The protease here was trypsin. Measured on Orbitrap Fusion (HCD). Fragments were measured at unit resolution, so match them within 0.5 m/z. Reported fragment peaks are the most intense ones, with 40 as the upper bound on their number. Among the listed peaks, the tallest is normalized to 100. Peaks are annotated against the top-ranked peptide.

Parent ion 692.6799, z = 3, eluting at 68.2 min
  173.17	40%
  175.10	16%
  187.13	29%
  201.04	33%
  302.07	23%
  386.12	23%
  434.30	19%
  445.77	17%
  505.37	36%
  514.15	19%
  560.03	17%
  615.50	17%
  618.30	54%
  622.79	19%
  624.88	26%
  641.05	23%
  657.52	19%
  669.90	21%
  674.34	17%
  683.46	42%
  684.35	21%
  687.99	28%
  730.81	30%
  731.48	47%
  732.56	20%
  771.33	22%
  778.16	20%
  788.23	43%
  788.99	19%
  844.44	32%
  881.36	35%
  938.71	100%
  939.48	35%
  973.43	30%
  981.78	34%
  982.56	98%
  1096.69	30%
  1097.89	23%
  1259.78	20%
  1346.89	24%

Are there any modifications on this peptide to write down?
Negative.

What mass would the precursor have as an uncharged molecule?
2075.018 Da, which is the difference m/z − 1.00728 multiplied by 3.

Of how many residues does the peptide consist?
19 residues.

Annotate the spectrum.
175.10 y1
434.30 y4
505.37 y5
618.30 y6
731.48 y7
844.44 y8
981.78 y9
1096.69 y10
1259.78 y11
1346.89 y12
674.34 y12(2+)
730.81 y13(2+)
788.23 y14(2+)
881.36 y16(2+)
938.71 y17(2+)
201.04 b2
187.13 b4(2+)
173.17 a2
732.56 y7 iso1

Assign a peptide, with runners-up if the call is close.
LSDGEDLSYDHLILATGTR
Assignment confidence: 0.99
Other possibilities: -

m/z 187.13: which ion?
Ion b4(2+) is the peak at m/z 187.13: the first 4 residues (LSDG), charge 2+.

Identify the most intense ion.
m/z 938.71 represents y17(2+), namely the last 17 residues (DGEDLSYDHLILATGTR), charge 2+.